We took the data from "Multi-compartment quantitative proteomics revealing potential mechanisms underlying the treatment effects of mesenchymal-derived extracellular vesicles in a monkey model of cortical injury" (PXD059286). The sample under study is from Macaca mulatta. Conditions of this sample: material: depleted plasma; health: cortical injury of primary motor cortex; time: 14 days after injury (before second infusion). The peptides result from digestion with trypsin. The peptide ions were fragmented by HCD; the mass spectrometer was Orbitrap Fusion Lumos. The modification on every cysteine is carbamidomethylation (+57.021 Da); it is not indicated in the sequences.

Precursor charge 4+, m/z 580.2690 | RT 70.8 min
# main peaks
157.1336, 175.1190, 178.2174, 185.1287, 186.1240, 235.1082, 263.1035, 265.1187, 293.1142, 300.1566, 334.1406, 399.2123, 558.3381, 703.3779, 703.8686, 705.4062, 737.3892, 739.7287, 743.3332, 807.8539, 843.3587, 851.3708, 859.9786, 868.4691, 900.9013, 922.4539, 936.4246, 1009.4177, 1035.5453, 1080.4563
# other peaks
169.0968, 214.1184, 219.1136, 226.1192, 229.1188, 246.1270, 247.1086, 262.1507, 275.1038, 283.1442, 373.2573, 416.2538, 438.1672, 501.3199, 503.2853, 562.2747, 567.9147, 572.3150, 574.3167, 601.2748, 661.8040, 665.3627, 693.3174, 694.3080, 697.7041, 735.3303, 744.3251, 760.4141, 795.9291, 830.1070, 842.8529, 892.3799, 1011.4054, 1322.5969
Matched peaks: y1 +R = 175.12, y2 +S = 262.15, y3 +H = 399.21, y4 +Y = 562.27, y5 +M = 693.32, y8 +SND = 1009.42, y9 +A = 1080.46, y11 +NK = 1322.60, y11^2+ = 661.80, y12^2+ +Y = 743.33, y13^2+ +E = 807.85, y14^2+ +S = 851.37, y14^3+ = 567.91, y15^2+ +V = 900.90, y16^2+ +A = 936.42, b2 +AL = 185.13, b3 +D = 300.16, y14-NH3^2+ = 842.85, a2 = 157.13, DFA internal = 334.14, y14-NH3^2+ isotope = 843.36
Potential peptides:
  ALDFAVSEYNKASNDMYHSR	almost certain
Modifications: none
Formula: C100H148N28O34S
Monoisotopic mass: 2317.0433 Da
Precursor error: +1.5 ppm
Share of listed intensity explained: 40%
Taxon: Macaca mulatta
Another precursor seems to contribute: EYYFGQVVR [z=2] - b2 = 293.11, y3 = 373.26, y4 = 501.32, y5 = 558.34, y6 = 705.41, y7 = 868.47